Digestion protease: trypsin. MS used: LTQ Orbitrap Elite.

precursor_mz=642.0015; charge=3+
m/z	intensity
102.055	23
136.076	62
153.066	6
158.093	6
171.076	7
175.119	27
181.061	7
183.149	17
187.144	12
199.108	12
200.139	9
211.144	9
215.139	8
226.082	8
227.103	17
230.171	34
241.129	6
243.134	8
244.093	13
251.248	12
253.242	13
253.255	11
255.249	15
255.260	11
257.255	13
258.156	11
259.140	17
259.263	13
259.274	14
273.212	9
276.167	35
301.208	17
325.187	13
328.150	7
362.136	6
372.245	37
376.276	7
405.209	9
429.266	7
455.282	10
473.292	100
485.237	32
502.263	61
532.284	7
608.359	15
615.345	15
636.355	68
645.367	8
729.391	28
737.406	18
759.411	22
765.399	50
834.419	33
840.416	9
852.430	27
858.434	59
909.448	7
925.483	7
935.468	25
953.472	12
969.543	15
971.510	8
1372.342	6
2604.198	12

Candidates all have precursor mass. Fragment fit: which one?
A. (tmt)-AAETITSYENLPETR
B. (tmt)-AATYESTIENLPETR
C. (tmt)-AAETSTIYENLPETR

Candidate B. Series b and y, matched ions: 9 for A, 15 for B and 9 for C.

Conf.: 99%
Assigned peaks: 175.119 [y1], 276.167 [y2], 405.209 [y3], 502.263 [y4], 615.345 [y5], 729.391 [y6], 858.434 [y7], 971.510 [y8], 301.208 [b1], 372.245 [b2], 473.292 [b3], 636.355 [b4], 765.399 [b5], 852.430 [b6], 953.472 [b7], 158.093 [y1-NH3], 258.156 [y2-H2O], 259.140 [y2-NH3], 485.237 [y4-NH3], 840.416 [y7-H2O], 455.282 [b3-H2O], 834.419 [b6-H2O], 935.468 [b7-H2O], 273.212 [a1], 608.359 [a4], 737.406 [a5], 925.483 [a7], 183.149 [int. LP-CO], 187.144 [int. TI-CO], 199.108 [int. PE-CO], 211.144 [int. LP], 215.139 [int. TI], 226.082 [int. EN-H2O], 227.103 [int. PE], 243.134 [int. IE], 244.093 [int. EN], 325.187 [int. NLP], 328.150 [int. PET], 102.055 [E immonium], 136.076 [Y immonium], 230.171 [whole tag]